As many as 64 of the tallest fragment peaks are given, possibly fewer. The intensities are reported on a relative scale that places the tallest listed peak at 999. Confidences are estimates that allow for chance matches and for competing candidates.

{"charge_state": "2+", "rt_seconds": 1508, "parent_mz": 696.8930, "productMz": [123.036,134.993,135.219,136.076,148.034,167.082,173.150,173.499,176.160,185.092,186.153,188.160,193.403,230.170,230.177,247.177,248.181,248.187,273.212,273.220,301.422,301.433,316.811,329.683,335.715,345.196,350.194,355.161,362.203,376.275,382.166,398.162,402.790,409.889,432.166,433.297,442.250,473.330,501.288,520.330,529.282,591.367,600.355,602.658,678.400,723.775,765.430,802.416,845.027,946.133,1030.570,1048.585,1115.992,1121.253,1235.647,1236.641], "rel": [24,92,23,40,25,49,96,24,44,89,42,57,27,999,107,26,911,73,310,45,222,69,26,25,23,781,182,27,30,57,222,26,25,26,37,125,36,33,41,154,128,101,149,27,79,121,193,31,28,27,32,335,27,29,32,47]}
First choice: [TMT6plex]-DPSVSSASGK[TMT6plex]
Chance of being right: 99%
Formula: C53[13C]8H103N13[15N]2O21
Bond coverage: 9 of 9
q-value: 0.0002
Source protein: CRK SH3-binding GNRP (Rapgef1, Q3UHC1)
Protein's organism: Mus musculus
Observed mass: 1391.771 Da
Stretches of unproven order: none
Ions assigned:
mz,ion
230.170,whole tag
345.196,b1
376.275,y1
433.297,y2
442.250,b2
501.288,a3
520.330,y3
529.282,b3
591.367,y4
678.400,y5
765.430,y6
802.416,b6
1030.570,y9-H2O
1048.585,y9

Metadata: The sample was obtained from Mus musculus. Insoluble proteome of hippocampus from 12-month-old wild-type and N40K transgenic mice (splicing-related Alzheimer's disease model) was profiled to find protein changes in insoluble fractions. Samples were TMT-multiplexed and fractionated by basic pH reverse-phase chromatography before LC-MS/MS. Hippocampus extracted with RIPA; insoluble pellet in 8 M urea/2% SDS, in-gel digestion, TMT labeling, basic pH RP-HPLC into 80 fractions, 2.5 h C18 nanoLC gradient, Q Exactive HF data-dependent MS/MS. Sample details: run type: fraction series; material: hippocampus; time: 12 months of age; extract: RIPA-insoluble fraction (8 M urea, 2% SDS); tmt mix: wild type and N40K transgenic; fraction: 36. Protease for the digest: trypsin. MS instrument: Q Exactive HF | fragmentation: HCD.